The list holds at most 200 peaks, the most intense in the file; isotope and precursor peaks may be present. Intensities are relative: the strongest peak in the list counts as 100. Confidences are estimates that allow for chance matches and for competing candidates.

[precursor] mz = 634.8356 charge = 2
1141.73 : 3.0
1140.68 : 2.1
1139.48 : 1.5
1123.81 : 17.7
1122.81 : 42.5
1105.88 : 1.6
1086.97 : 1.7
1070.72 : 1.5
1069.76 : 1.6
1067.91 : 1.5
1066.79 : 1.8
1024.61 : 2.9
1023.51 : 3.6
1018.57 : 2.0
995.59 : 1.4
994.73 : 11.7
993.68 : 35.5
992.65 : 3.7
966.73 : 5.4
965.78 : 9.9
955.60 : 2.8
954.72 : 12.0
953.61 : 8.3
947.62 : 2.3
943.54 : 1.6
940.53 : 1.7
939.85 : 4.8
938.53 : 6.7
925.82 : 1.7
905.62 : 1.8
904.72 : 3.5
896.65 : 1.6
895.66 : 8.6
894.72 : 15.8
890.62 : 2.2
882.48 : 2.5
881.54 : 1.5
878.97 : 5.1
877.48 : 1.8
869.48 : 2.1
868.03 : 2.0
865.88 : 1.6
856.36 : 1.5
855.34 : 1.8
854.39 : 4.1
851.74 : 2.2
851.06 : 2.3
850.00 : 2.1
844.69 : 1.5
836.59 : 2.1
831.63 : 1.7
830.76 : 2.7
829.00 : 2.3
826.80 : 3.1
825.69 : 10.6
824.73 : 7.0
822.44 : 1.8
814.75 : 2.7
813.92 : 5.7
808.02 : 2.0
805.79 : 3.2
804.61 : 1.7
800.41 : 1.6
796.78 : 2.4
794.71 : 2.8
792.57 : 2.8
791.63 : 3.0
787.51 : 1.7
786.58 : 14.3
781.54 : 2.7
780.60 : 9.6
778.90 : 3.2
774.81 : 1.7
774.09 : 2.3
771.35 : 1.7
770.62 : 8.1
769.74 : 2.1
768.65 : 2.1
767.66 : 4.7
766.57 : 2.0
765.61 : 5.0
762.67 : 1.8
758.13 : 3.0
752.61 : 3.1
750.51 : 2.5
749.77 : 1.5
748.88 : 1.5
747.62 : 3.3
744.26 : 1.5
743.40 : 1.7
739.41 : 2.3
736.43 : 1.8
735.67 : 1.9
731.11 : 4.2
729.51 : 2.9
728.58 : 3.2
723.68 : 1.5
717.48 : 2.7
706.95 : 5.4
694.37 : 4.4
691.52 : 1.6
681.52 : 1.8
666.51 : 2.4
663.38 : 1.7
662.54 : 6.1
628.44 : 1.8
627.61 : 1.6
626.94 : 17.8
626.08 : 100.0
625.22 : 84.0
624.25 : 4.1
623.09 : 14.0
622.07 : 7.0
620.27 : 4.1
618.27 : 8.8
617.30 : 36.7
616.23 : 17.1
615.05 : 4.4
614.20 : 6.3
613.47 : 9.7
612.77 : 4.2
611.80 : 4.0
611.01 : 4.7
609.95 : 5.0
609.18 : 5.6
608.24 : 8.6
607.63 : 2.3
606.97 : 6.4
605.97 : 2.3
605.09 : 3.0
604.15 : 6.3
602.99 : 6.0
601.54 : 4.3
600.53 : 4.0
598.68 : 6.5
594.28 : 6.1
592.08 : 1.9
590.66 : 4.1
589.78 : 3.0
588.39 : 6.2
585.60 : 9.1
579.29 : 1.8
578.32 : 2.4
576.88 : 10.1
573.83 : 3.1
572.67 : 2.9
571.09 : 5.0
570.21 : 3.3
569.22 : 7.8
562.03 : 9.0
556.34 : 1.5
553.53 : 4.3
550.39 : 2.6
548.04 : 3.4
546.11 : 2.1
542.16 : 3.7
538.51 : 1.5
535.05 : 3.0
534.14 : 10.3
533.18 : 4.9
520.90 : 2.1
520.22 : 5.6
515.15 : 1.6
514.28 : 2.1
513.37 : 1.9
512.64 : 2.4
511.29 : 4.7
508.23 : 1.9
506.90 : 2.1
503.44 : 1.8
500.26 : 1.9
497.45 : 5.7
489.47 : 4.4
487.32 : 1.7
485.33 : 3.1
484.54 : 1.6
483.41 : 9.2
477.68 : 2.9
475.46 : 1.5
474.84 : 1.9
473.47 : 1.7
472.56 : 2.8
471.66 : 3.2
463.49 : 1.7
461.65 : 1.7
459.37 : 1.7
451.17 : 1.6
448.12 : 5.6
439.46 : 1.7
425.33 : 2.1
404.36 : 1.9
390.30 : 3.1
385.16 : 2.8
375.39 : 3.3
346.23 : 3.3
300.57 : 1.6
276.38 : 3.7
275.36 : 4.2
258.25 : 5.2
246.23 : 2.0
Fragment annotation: y3 375.39 | b3 483.41 | b3 iso1 484.54 | y4 489.47 | b9(2+) 562.03 | precursor-H2O(2+) 626.08 | b6 780.60 | b6 iso1 781.54 | y7 786.58 | y7 iso1 787.51 | b7 894.72 | b7 iso1 895.66 | b8 993.68 | b8 iso1 994.73 | b9 1122.81 | b9 iso1 1123.81
Assignment: YYRPTVNVEK 0.99
Elemental formula: C58H89N15O17 | Calculated monoisotopic mass: 1267.6561 Da | Precursor mass error: +0.4 ppm | Backbone bonds with an ion: 5 of 9 | Measured neutral mass: 1267.657 Da

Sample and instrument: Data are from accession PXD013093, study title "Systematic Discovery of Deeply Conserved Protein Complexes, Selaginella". The sample derives from Selaginella moellendorffii. The sample: run type: fraction series; material: green tissue; extract: native protein extract, size exclusion chromatography; fraction: SEC fraction 06. Protein digestion was performed with trypsin. Run on Orbitrap Fusion Lumos. Low-resolution MS/MS; allow 0.5 m/z on fragment masses.